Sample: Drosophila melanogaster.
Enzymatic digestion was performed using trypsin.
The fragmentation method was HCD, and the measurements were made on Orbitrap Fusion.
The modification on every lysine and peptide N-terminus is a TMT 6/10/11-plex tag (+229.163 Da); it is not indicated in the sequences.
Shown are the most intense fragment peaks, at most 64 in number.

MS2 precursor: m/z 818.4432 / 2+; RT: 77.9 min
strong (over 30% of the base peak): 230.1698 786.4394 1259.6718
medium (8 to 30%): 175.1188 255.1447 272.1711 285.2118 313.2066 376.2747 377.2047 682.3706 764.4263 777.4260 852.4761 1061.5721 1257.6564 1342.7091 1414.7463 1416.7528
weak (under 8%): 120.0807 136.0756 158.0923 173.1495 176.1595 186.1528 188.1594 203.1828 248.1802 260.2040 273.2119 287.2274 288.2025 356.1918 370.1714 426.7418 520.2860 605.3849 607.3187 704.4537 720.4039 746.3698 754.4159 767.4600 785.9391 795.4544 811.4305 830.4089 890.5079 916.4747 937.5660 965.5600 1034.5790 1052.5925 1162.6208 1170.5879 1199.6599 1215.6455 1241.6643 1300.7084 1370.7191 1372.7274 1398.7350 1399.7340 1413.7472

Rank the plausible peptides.
M(+15.99)PTGNIGISFTPR, 99%

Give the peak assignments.
175.12 -> y1, 272.17 -> y2, 520.29 -> y4, 607.32 -> y5, 720.40 -> y6, 777.43 -> y7, 890.51 -> y8, 1061.57 -> y10, 1162.62 -> y11, 1259.67 -> y12, 377.20 -> b1, 746.37 -> b5, 916.47 -> b7, 158.09 -> y1-NH3, 255.14 -> y2-NH3, 356.19 -> y3-NH3, 1241.66 -> y12-H2O, 682.37 -> b5-CH4SO, 795.45 -> b6-CH4SO, 852.48 -> b7-CH4SO, 965.56 -> b8-CH4SO, 1052.59 -> b9-CH4SO, 1199.66 -> b10-CH4SO, 1300.71 -> b11-CH4SO, 786.44 -> parent-CH4SO^2, 370.17 -> internal PTGN, 120.08 -> Imm-F, 230.17 -> intact tag